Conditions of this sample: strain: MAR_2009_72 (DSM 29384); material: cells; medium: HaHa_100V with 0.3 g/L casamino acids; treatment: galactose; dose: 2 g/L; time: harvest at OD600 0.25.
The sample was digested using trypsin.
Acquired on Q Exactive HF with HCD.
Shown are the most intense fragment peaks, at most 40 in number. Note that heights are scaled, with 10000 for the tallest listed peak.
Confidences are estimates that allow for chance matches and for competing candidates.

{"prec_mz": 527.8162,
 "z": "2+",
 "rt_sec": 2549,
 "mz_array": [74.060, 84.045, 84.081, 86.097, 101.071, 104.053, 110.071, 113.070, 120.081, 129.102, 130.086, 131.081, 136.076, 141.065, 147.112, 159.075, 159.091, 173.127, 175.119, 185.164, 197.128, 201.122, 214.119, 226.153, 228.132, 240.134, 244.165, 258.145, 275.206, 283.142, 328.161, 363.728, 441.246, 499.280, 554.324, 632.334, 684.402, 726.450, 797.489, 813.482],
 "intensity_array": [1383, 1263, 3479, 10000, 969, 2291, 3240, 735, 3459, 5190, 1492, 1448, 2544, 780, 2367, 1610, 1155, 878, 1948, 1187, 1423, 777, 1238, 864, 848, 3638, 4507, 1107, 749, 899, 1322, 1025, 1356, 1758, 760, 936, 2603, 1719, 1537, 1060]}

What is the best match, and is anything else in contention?
GTVLNVNIPK
Estimated probability: 0.99

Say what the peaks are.
| m/z | ion |
|---|---|
| 86.097 | Imm-L/I |
| 129.102 | y1-H2O |
| 244.165 | y2 |
| 240.134 | b3-H2O |
| 84.081 | Imm-K-NH3 |
| 684.402 | y6 |
| 147.112 | y1 |
| 159.075 | b2 |
| 797.489 | y7 |
| 130.086 | y1-NH3 |
| 131.081 | a2 |
| 74.060 | Imm-T |
| 441.246 | int. LNVN |
| 328.161 | int. NVN |
| 214.119 | int. NV |
| 258.145 | b3 |
| 173.127 | int. TV-CO |
| 226.153 | y2-H2O |
| 228.132 | int. LN |
| 141.065 | b2-H2O |
| 201.122 | int. TV |